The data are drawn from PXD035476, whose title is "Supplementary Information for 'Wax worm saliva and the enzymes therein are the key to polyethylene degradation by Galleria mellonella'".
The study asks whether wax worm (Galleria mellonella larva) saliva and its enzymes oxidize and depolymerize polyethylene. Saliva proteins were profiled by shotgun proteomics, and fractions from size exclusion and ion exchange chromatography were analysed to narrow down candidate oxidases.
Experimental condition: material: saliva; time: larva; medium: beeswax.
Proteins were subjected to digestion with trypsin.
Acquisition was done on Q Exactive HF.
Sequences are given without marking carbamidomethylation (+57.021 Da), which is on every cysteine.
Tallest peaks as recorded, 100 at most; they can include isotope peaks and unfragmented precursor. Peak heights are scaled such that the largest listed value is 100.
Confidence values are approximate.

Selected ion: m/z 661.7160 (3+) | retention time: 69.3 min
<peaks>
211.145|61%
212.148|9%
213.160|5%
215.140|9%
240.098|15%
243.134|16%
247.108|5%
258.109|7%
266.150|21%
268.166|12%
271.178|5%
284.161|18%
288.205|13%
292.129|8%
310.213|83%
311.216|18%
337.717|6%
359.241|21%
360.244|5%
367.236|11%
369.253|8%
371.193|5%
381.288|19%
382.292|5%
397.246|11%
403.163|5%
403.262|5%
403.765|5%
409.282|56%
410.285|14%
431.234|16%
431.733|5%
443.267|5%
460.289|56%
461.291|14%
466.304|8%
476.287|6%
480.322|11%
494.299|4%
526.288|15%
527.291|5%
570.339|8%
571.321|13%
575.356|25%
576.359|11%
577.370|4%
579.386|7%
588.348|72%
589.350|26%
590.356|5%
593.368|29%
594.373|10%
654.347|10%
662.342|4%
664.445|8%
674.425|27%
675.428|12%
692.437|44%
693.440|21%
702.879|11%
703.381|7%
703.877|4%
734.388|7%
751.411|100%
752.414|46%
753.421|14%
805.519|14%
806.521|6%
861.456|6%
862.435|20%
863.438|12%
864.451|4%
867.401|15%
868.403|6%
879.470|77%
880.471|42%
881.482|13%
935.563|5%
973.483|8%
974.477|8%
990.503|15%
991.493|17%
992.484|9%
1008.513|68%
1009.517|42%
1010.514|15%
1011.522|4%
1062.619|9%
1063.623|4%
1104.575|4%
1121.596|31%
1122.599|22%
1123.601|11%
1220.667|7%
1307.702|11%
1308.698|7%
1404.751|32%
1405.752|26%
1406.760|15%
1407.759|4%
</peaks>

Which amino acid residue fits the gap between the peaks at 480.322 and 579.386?
gap=99.064; residue=valine (V); residue mass=99.068

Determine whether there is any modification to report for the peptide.
No, none to report.

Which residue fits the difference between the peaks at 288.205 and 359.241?
Spacing 71.036 -> alanine (A), residue mass 71.037.

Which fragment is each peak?
288.205 = y2 +LR | 359.241 = y3 +A | 460.289 = y4 +T | 588.348 = y5 +Q | 751.411 = y6 +Y | 879.470 = y7 +Q | 1008.513 = y8 +E | 1121.596 = y9 +L | 1220.667 = y10 +V | 1307.702 = y11 +S | 654.347 = y11²⁺ | 1404.751 = y12 +P | 702.879 = y12²⁺ | 268.166 = b3 +GIP | 480.322 = b5 +LV | 579.386 = b6 +V | 271.178 = y2-NH3 | 443.267 = y4-NH3 | 570.339 = y5-H2O | 571.321 = y5-NH3 | 734.388 = y6-NH3 | 861.456 = y7-H2O | 431.234 = y7-H2O²⁺ | 990.503 = y8-H2O | 991.493 = y8-NH3 | 1104.575 = y9-NH3 | 211.145 = internal IP | 213.160 = internal LV | 215.140 = internal LE-CO | 240.098 = internal EQ-H2O | 243.134 = internal LE | 258.109 = internal EQ | 266.150 = internal VPS-H2O | 284.161 = internal VPS | 292.129 = internal QY | 310.213 = internal PLV | 371.193 = internal LEQ | 397.246 = internal PSVL | 409.282 = internal PLVV | 526.288 = internal PSVLE | 593.368 = internal PLVVPS | 212.148 = internal IP M+1 | 311.216 = internal PLV M+1 | 360.244 = y3 M+1 | 410.285 = internal PLVV M+1 | 431.733 = y7-H2O²⁺ M+1 | 461.291 = y4 M+1 | 527.291 = internal PSVLE M+1 | 589.350 = y5 M+1 | 590.356 = y5 M+2 | 594.373 = internal PLVVPS M+1 | 703.381 = y12²⁺ M+1 | 703.877 = y12²⁺ M+2 | 752.414 = y6 M+1 | 753.421 = y6 M+2 | 880.471 = y7 M+1 | 881.482 = y7 M+2 | 1009.517 = y8 M+1 | 1010.514 = y8 M+2 | 1011.522 = y8 M+3 | 1122.599 = y9 M+1 | 1123.601 = y9 M+2 | 1308.698 = y11 M+1 | 1405.752 = y12 M+1 | 1406.760 = y12 M+2 | 1407.759 = y12 M+3

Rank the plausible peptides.
GIPLVVPSVLEQYQTALR - 98%